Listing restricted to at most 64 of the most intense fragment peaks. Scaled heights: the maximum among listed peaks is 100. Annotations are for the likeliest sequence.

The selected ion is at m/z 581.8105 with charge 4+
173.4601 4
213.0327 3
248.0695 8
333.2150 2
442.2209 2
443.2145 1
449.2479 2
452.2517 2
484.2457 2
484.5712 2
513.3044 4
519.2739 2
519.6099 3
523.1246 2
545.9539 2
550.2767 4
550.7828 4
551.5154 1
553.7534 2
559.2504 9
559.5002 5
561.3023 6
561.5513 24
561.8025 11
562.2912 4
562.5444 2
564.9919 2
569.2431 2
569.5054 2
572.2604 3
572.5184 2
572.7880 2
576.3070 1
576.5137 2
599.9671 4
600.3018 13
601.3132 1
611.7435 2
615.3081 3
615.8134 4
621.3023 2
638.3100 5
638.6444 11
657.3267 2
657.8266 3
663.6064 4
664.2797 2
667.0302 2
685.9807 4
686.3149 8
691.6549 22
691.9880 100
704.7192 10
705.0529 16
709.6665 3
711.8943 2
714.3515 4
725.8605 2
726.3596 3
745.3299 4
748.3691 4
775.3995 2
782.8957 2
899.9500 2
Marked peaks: 561.8025: b10++, 726.3596: b13++ +EEA, 782.8957: b14++ +L
Assignment: MELAHSLLLNEEALAQITEAK
Est. probability: 60%
Precursor neutral mass: 2323.213 Da

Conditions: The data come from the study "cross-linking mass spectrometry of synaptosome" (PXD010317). Organism(s): Mus musculus. enzyme=trypsin. The instrument in this experiment was LTQ Orbitrap Elite; ions were fragmented by CID.